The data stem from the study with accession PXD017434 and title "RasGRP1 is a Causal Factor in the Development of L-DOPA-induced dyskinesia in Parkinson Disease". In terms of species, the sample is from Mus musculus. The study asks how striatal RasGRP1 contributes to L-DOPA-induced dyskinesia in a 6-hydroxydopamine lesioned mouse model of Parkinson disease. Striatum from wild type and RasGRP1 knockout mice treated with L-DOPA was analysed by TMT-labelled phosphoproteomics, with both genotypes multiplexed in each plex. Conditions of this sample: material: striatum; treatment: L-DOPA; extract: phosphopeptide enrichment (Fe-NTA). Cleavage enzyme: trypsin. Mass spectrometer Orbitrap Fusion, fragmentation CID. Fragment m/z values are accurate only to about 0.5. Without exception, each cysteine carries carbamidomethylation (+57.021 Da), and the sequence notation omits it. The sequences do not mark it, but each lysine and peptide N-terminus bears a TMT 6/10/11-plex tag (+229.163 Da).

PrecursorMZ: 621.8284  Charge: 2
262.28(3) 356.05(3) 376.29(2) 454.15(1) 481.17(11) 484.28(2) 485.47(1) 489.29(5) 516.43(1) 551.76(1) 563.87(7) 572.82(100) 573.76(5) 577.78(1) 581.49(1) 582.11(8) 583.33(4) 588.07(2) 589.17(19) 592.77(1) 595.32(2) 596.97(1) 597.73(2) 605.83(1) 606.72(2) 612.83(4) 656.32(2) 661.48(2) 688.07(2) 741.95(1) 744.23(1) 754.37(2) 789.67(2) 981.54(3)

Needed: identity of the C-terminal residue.
K, lysine.

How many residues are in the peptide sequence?
7 amino acid residues.

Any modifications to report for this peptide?
Yes, the peptide carries phosphorylation on S2.

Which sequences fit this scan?
GS[+79.9663]QGDIK
Confidence in the match: very strong

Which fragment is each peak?
b2-H3PO4 = 356.05 | b3-H3PO4 = 484.28 | y2 = 489.29 | parent-H3PO4++ = 572.82 | b3 = 582.11 | parent-H2O++ = 612.83 | b5-H3PO4 = 656.32 | b5 = 754.37

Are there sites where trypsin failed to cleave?
None were missed.

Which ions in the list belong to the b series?
b3 and b5.

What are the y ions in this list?
y2.

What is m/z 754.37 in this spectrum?
The signal at m/z 754.37 corresponds to b5, namely the first 5 residues (GSQGD), charge 1+.